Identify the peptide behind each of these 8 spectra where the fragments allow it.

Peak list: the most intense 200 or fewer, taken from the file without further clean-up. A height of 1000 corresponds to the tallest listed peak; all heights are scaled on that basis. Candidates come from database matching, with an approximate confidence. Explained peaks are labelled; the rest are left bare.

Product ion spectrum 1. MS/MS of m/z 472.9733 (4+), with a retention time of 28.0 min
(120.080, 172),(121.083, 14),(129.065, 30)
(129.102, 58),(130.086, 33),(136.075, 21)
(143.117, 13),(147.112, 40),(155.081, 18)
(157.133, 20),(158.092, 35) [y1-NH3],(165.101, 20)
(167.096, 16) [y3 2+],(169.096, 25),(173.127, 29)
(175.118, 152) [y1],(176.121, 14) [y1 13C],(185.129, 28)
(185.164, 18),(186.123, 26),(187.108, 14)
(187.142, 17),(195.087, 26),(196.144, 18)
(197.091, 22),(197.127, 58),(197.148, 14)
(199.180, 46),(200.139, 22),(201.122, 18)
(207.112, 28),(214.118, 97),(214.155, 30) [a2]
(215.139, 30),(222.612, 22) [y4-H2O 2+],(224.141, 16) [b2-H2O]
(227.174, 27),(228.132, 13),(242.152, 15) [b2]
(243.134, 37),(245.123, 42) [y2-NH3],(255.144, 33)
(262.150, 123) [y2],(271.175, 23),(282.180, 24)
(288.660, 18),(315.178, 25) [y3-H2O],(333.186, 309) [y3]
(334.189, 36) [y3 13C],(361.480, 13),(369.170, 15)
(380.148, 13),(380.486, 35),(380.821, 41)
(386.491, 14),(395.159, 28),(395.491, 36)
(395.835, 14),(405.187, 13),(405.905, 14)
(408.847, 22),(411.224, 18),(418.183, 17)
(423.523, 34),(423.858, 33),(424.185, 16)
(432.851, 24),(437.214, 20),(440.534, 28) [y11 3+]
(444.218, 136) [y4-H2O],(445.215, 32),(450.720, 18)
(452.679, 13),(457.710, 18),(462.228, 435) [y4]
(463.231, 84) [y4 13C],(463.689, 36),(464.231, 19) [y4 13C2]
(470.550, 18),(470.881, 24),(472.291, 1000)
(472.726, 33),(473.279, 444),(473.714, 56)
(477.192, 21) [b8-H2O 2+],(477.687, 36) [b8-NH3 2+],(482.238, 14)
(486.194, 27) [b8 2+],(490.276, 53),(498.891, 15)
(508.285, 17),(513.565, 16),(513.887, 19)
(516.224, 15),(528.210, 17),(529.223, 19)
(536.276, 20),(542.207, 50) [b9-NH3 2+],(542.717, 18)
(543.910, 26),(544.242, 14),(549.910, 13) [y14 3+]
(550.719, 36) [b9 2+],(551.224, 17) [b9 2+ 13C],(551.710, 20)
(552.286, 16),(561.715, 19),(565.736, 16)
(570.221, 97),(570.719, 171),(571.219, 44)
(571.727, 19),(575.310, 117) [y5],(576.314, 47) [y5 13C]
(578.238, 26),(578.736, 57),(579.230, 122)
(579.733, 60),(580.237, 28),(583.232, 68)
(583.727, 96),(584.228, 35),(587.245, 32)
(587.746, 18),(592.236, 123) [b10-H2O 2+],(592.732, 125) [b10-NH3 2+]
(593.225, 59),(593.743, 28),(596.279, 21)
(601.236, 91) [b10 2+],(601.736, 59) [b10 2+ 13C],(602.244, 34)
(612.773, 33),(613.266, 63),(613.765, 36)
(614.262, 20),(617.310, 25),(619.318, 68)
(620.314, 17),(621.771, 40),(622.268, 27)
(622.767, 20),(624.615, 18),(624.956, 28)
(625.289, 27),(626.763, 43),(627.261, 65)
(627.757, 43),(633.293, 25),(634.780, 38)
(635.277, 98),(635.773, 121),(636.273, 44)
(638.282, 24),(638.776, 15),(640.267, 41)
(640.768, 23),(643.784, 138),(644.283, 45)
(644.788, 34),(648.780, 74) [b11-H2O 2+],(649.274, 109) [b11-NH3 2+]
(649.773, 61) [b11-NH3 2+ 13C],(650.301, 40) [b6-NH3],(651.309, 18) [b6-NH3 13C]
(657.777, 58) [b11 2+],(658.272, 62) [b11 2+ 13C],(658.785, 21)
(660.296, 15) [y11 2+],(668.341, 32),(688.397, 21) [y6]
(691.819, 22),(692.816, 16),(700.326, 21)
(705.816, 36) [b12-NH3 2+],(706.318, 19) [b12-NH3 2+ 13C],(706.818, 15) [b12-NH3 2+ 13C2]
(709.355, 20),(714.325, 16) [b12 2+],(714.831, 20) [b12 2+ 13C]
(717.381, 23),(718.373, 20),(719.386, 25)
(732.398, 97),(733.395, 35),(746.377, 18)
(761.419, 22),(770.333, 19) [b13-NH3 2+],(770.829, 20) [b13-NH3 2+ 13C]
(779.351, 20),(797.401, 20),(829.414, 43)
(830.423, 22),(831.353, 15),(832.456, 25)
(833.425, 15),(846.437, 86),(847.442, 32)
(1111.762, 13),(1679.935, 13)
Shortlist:
- QIEQAPEHETLLEASR plus a calcium ion in place of two protons (+37.947 Da), site not determined: high, 90%
Organism: Caenorhabditis elegans

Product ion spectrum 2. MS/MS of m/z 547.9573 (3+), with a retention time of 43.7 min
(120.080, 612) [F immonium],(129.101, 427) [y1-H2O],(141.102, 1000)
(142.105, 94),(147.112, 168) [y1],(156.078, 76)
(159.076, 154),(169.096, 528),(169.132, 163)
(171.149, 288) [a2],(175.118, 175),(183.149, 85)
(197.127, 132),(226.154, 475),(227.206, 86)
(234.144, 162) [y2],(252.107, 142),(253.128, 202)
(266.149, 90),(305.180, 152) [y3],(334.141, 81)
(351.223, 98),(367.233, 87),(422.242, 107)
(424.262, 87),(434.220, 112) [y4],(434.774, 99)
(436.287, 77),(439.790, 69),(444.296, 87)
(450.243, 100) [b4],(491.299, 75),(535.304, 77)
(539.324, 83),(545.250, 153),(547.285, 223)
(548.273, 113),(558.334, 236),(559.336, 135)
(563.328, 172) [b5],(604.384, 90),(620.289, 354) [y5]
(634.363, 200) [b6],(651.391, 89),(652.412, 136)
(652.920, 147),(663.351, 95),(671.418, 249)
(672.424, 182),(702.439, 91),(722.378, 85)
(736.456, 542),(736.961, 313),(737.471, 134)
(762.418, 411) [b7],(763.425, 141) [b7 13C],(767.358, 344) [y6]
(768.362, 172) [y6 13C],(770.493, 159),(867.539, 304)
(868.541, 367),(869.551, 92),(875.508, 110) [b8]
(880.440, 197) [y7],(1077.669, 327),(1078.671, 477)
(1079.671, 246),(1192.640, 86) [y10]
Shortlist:
- VVNHIAQLFE[Carbamidomethyl]EASK: moderate, 65%
- VVNHIAQLFEE[Carbamidomethyl]ASK: very low, 10%
- other: very low, 25%
The site of the modification is ambiguous.

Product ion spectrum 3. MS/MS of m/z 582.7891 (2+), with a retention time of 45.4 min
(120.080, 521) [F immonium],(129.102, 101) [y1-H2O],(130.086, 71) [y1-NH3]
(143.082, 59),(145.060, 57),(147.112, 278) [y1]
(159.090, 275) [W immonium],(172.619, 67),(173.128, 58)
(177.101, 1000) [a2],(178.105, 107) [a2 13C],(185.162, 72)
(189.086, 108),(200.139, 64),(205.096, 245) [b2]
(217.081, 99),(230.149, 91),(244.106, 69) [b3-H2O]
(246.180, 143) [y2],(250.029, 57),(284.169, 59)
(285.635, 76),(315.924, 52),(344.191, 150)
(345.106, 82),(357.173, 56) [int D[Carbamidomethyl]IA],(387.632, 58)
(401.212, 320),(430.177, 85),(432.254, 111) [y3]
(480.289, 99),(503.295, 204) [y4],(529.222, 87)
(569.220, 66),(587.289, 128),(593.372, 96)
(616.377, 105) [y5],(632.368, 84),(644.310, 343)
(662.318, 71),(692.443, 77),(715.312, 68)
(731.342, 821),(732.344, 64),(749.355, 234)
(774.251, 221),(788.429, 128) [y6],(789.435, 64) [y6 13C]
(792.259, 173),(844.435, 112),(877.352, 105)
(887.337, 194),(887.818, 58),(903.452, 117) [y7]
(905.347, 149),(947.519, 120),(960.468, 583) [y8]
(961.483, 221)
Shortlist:
- GFGDD[Carbamidomethyl]IAWVK: moderate, 70%
- other: very low, 30%

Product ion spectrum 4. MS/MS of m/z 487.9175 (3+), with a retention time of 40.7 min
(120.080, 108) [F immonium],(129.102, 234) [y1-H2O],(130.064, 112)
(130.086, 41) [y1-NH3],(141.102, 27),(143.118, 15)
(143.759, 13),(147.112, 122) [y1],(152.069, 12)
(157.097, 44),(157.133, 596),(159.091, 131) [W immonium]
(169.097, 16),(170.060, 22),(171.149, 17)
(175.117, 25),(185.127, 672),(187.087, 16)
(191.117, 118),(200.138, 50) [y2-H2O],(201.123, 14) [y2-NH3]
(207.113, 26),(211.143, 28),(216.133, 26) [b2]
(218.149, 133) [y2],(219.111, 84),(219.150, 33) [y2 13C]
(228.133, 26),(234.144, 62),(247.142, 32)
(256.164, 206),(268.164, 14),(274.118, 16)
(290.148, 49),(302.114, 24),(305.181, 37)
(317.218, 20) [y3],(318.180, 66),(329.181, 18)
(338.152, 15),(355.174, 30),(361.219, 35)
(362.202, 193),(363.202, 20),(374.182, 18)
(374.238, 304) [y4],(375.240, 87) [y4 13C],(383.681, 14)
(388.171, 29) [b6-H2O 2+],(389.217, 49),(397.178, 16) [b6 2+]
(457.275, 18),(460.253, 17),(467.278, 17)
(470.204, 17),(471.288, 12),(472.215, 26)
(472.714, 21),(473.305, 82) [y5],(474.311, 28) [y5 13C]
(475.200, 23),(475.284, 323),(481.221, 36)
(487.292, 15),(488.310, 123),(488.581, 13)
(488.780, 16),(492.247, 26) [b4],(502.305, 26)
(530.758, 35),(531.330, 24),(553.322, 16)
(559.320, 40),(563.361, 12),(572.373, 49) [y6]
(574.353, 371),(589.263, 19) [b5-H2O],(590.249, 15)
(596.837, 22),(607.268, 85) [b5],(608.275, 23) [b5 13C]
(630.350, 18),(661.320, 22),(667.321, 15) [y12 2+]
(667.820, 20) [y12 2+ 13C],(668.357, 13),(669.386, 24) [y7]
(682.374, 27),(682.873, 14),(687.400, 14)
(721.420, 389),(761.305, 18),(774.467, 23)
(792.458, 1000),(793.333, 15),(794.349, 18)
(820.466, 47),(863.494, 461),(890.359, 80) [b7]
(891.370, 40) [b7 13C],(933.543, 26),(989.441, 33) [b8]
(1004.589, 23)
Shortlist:
- KSFEDWD[Dehydrated]VVGVAK: moderate, 80%
- other: very low, 20%

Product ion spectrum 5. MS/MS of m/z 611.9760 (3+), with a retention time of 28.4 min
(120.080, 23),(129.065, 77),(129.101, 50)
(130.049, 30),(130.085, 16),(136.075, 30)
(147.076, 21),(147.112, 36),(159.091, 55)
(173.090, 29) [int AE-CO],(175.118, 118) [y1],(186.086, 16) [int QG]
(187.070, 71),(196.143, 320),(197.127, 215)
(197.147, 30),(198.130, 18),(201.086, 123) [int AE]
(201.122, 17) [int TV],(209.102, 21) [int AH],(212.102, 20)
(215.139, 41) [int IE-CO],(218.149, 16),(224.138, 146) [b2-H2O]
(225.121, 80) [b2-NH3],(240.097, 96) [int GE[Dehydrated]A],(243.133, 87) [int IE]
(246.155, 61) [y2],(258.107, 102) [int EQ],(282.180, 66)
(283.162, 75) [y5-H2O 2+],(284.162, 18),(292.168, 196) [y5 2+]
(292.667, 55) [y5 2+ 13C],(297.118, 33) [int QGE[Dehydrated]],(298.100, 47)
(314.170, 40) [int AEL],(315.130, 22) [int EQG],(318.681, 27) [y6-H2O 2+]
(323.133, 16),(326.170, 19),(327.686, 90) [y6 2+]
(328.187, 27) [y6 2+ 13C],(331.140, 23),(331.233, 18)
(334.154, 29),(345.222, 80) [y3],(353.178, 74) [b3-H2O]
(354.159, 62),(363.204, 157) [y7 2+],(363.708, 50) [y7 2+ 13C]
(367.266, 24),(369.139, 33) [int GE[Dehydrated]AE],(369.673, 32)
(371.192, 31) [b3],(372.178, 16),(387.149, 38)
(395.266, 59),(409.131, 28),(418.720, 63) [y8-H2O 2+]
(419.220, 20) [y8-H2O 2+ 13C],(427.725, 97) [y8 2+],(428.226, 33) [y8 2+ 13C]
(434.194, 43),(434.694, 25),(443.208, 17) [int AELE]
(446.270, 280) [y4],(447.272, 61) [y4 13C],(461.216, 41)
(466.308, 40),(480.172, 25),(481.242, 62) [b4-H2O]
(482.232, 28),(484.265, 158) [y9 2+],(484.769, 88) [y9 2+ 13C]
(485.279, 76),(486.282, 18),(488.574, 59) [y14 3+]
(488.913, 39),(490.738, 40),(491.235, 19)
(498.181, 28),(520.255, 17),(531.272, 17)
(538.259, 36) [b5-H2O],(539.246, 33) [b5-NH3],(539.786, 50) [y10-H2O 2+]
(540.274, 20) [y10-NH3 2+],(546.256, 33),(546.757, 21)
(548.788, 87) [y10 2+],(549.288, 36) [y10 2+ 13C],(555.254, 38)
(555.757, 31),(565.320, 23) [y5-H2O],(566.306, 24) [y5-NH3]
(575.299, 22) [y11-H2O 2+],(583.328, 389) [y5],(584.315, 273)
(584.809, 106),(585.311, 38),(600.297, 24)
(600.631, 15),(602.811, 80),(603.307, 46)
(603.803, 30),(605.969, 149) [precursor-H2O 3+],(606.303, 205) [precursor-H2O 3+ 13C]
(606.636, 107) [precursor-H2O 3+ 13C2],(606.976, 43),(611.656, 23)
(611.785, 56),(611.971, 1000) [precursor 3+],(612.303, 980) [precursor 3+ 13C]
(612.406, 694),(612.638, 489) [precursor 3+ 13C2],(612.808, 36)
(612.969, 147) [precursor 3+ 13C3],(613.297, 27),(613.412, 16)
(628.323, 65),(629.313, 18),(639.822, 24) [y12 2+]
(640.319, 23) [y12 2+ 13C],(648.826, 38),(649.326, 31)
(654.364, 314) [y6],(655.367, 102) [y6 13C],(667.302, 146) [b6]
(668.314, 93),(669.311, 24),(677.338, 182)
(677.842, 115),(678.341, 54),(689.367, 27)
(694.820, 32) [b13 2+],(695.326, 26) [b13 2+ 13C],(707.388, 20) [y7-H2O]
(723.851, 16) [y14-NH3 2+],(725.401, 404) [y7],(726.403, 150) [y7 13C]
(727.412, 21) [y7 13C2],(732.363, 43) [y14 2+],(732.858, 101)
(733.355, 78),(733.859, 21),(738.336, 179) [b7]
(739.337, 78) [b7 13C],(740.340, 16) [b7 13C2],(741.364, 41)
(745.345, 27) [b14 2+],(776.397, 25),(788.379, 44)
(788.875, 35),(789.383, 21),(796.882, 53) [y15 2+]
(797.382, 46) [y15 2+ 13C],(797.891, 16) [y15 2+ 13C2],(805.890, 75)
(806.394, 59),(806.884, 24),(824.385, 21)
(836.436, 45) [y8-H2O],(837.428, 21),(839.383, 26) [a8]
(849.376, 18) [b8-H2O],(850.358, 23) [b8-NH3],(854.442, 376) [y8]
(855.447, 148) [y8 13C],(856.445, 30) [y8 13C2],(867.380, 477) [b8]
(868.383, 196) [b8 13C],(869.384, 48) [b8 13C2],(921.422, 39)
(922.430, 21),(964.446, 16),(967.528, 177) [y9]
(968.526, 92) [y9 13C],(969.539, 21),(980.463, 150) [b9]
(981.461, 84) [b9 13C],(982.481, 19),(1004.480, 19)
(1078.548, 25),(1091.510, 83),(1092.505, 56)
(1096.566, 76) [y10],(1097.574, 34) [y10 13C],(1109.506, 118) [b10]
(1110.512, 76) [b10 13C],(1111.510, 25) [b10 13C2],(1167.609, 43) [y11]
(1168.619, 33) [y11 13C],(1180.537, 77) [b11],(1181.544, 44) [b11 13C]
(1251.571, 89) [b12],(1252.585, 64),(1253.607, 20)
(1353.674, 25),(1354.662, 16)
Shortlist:
- QIEQGE[Dehydrated]AELEAAHTVAR: low, 45%
- QIE[Dehydrated]QGEAELEAAHTVAR: very low, 30%
- other: very low, 25%
The site of the modification is ambiguous.

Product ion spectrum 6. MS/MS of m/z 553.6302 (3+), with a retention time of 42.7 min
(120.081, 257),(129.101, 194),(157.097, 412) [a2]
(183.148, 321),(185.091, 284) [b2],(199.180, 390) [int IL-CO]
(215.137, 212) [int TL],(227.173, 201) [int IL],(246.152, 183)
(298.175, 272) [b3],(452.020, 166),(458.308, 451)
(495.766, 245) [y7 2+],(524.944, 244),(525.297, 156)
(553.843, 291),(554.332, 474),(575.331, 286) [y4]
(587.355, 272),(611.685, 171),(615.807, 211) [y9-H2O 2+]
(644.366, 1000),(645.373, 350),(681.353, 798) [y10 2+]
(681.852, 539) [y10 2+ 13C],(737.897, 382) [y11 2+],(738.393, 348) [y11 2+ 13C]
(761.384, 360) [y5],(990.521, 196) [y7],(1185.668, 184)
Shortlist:
- SPILEETKE[Carbamidomethyl]WTLR: low, 40%
- other: low, 60%

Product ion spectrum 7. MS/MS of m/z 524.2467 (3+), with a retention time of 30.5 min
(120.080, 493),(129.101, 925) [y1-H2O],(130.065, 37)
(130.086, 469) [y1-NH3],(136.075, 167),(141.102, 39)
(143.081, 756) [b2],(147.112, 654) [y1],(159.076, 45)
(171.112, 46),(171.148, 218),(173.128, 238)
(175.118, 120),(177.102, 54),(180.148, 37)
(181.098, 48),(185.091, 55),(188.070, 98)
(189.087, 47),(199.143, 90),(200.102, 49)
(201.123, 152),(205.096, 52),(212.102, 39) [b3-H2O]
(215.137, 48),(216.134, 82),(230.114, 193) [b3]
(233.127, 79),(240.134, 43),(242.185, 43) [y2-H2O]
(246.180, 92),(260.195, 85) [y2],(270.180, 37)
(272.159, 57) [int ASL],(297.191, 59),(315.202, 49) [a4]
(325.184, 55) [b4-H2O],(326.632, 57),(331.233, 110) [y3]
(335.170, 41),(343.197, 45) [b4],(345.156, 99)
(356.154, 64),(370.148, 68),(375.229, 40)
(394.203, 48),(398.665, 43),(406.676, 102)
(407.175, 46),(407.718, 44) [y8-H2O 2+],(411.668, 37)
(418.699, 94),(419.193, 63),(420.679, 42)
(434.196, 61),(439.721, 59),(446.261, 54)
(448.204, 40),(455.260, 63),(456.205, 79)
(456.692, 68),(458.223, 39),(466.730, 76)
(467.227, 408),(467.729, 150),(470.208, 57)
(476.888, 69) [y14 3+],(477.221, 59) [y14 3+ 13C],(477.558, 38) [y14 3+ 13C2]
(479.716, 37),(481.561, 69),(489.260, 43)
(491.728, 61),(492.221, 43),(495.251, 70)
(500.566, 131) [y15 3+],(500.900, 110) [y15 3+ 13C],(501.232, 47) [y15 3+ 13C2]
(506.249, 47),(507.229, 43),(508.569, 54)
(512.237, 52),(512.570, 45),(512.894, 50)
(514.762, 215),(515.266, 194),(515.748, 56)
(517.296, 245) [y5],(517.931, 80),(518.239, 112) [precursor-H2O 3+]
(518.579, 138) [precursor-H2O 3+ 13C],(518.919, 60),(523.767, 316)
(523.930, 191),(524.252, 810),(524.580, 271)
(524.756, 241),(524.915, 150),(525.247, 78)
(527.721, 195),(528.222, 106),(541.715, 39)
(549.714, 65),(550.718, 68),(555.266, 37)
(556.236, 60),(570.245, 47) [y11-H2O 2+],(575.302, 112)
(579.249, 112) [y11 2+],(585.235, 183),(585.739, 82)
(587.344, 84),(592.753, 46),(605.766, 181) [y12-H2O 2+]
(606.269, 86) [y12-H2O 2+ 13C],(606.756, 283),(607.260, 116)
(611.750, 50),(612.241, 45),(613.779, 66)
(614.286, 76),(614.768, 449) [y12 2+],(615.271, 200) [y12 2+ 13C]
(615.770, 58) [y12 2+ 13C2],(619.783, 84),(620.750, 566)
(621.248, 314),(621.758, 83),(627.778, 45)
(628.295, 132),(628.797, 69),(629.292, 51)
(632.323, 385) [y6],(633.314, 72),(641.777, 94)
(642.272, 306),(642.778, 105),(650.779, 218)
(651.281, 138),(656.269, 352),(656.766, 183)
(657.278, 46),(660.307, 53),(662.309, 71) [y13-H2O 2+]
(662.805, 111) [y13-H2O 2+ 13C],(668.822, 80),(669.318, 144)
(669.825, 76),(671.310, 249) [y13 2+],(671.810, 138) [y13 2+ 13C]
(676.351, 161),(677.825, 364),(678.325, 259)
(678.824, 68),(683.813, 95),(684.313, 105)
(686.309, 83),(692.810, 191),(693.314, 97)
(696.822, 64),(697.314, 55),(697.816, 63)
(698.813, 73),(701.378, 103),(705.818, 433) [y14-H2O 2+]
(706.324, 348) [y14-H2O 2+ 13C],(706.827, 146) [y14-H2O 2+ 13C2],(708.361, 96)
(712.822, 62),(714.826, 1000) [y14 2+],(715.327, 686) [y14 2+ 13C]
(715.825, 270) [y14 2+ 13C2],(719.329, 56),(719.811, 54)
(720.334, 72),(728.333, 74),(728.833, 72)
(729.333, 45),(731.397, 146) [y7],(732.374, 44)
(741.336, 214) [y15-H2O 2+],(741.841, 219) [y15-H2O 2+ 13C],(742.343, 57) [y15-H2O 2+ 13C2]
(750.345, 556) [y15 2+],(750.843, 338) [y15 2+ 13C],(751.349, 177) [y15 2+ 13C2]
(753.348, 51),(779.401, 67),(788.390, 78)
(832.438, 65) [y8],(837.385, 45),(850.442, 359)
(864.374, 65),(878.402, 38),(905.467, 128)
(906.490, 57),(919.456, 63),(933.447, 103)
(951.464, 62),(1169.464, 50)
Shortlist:
- AASLAAESTVDGEAIK with a calcium ion in place of two protons (+37.947 Da) (unlocalised): high, 90%
Organism: Caenorhabditis elegans

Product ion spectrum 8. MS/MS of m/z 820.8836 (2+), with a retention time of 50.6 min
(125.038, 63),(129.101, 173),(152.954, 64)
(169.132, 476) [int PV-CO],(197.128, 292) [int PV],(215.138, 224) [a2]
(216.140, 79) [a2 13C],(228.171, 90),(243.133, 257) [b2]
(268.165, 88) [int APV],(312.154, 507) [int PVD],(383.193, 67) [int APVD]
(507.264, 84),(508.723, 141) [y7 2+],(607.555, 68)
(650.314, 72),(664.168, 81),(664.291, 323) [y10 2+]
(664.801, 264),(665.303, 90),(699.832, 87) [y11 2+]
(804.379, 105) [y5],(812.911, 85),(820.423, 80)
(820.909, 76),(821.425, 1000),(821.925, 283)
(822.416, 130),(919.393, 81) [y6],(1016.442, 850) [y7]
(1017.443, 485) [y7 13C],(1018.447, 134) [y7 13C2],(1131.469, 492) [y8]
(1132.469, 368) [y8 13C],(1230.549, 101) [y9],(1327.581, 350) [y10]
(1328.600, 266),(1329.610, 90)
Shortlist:
- ELAPVDPDW[Dioxidation]FYTR: moderate, 80%
- other: very low, 20%

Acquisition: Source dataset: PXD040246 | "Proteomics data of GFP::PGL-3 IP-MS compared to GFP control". Taxon: Caenorhabditis elegans. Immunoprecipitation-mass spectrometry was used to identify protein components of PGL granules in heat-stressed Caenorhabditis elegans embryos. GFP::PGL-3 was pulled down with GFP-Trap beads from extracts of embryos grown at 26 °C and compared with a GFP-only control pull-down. The proteins had been digested by trypsin. Acquisition: HCD on Orbitrap Exploris 480.